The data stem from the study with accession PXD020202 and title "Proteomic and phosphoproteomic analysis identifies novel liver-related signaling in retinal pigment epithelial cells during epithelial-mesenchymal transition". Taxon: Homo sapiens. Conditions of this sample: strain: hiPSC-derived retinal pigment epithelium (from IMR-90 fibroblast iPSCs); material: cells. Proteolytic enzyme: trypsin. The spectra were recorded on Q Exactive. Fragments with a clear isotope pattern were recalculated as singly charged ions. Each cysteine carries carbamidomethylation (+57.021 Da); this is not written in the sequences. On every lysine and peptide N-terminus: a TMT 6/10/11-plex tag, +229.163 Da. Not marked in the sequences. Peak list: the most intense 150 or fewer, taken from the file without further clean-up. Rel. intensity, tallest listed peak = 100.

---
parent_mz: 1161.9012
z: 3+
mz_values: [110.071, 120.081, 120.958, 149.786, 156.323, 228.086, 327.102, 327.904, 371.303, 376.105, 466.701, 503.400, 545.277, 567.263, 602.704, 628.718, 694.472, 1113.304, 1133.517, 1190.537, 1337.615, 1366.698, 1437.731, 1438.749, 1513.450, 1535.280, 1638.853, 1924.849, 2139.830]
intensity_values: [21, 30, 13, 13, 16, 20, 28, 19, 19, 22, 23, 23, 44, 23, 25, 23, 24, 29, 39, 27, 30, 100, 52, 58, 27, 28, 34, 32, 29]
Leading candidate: EADGSDSLEGFVLCHSIAGGTGSGLGSYLLER
Probability: 60%
Close rivals: another sequence or form [40%]
Observed mass: 3482.682 Da
Explained peaks: 110.07 -> immonium H | 120.08 -> immonium F | 545.28 -> b3 | 1133.52 -> b9 | 1190.54 -> b10 | 1337.62 -> b11 | 1366.70 -> y14 | 1437.73 -> y15